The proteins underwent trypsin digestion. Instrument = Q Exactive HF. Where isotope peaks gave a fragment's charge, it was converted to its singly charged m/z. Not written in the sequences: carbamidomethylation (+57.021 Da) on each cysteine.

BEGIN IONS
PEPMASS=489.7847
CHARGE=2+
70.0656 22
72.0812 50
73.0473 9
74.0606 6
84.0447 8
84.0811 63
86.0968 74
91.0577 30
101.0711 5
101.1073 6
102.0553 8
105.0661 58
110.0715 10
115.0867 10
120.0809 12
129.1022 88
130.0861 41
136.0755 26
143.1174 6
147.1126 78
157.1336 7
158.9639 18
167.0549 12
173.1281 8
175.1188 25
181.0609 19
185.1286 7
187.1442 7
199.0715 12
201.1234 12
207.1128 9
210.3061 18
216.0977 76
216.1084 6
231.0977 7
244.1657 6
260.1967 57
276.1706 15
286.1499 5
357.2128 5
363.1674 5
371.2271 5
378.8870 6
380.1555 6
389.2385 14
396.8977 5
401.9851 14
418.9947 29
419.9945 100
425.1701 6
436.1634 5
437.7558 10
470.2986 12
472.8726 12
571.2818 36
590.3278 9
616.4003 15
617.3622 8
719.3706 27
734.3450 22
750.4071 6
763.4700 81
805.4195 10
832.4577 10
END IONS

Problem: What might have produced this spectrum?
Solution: SQFKVEIK
P(correct): 99%

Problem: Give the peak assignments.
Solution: y1-H2O+ at 129.10, y6+ at 763.47, y1+ at 147.11, b2+ at 216.10, imm L/I at 86.10, imm K-NH3 at 84.08, y2+ at 260.20, imm V at 72.08, y1-NH3+ at 130.09, b6+ at 719.37, y5+ at 616.40, internal FK at 276.17, y3+ at 389.24, b2-NH3+ at 199.07, imm F at 120.08, y4-H2O+ at 470.30, y7-NH3++ at 437.76, b7+ at 832.46, b5+ at 590.33, imm E-H2O at 84.04, imm E at 102.06, imm K at 101.11, y3-H2O+ at 371.23, internal KVE at 357.21, imm Q at 101.07, b3+ at 363.17

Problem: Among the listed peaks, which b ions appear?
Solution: b2, b3, b5, b6 and b7.

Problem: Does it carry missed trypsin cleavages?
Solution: 1, after K4.

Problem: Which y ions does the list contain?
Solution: y1, y2, y3, y5 and y6.